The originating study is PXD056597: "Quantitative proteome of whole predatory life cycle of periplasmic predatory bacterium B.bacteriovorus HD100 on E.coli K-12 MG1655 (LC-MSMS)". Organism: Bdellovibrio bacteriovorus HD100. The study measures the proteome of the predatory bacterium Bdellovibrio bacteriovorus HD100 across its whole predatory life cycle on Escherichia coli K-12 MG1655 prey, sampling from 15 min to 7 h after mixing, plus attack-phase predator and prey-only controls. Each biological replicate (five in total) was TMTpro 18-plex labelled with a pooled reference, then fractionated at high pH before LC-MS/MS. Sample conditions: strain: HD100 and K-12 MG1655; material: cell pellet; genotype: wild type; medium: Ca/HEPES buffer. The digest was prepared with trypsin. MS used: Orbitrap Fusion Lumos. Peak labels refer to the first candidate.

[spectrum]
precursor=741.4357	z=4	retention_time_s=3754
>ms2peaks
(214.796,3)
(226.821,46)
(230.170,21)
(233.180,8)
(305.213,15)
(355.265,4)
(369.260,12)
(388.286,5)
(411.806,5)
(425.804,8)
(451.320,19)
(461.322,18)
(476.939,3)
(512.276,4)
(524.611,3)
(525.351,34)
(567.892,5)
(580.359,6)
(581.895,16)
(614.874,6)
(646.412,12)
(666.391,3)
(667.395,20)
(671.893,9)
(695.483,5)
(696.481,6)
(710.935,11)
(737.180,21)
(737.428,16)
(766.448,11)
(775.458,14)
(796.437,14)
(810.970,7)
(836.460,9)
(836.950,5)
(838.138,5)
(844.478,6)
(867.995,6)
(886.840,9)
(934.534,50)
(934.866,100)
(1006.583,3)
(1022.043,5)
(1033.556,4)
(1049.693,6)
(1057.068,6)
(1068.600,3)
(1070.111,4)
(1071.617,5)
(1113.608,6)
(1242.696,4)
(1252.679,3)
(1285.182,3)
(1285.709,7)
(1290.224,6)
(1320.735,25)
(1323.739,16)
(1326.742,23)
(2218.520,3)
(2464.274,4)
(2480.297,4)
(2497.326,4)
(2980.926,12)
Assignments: intact tag 305.213; b1²⁺ 369.260; b2²⁺ 425.804; y1 451.320; b3²⁺ 461.322; b4²⁺ 525.351; y2 580.359; b5²⁺ 581.895; y5²⁺ 614.874; b6²⁺ 646.412; y3 667.395; y6²⁺ 671.893; b7²⁺ 710.935; precursor-NH3⁴⁺ 737.180; precursor-NH3⁴⁺ iso1 737.428; b8-H2O²⁺ 766.448; b8²⁺ 775.458; y4 796.437; b9²⁺ 810.970; y9²⁺ 836.460; b14³⁺ 838.138; b10²⁺ 867.995; b4 1049.693; y13²⁺ 1057.068; y14²⁺ 1113.608
Peptide matches:
1) [+304.2071]-K[+304.2071]IAQIEEEANK[+304.2071]ESEK[+304.2071]: 0.99
Modifications: a TMTpro tag on the N-terminus, a TMTpro tag on K1, a TMTpro tag on K11 and a TMTpro tag on K15
Elemental formula: C105[13C]28H224N24[15N]8O41
Theoretical neutral mass: 2961.7129 Da
Share of listed intensity explained: 42%
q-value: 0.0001
Order not shown by the fragments: none